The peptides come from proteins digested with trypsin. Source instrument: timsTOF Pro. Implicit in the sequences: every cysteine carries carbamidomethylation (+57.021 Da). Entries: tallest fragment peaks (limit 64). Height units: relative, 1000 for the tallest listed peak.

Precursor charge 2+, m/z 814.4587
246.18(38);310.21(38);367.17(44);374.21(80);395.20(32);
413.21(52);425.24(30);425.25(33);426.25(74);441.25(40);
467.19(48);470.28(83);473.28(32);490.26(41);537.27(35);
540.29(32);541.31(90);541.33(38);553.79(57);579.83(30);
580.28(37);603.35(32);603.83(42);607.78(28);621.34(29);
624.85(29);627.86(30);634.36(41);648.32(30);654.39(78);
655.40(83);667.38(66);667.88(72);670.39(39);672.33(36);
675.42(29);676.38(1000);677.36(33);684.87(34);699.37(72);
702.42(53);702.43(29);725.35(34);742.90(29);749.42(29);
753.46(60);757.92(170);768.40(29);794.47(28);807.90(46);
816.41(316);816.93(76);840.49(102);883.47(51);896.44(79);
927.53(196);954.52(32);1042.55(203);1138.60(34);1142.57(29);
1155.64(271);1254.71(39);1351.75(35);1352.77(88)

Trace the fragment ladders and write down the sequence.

Charge 2+ and m/z 814.4587 put the neutral mass of the precursor at 1626.903 Da.

The y ladder begins at 19.018 (water plus a proton) and is read from the C-terminus:
y2 246.18: +227.16 = possibly K + V
y4 470.28: +224.10 = possibly H + S
y5 541.31: +71.03 = A
y6 654.39: +113.08 = L/I
y7 753.46: +99.07 = V
y8 840.49: +87.03 = S
y9 927.53: +87.04 = S
y10 1042.55: +115.02 = D
y11 1155.64: +113.09 = L/I
y12 1254.71: +99.07 = V
y13 1351.75: +97.04 = P
From the last y ion up to MH+: 276.16 = possibly L/I + Y

For the b series, read from the N-terminus and start from a proton (1.007):
b 374.21: +373.20 = an unresolved gap
b 473.28: +99.07 = V

These steps get as far as <276.16>PVLDSSVLA<224.10><227.16>, leaving the gaps open. L is written for L/I.

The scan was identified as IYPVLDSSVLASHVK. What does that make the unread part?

276.16: IY, 276.147 by calculation
224.10: SH, 224.091 by calculation
227.16: VK, 227.163 by calculation
The peptide's calculated mass is 1626.898 Da.

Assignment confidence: 99%
Marked peaks: 246.18 y2+, 310.21 internal PVL, 374.21 b3+, 395.20 internal ASHV, 470.28 y4+, 473.28 b4+, 541.31 y5+, 627.86 y12++, 654.39 y6+, 667.38 y13-H2O++, 667.88 y13-NH3++, 676.38 y13++, 753.46 y7+, 757.92 y14++, 840.49 y8+, 927.53 y9+, 1042.55 y10+, 1138.60 y11-NH3+, 1155.64 y11+, 1254.71 y12+, 1351.75 y13+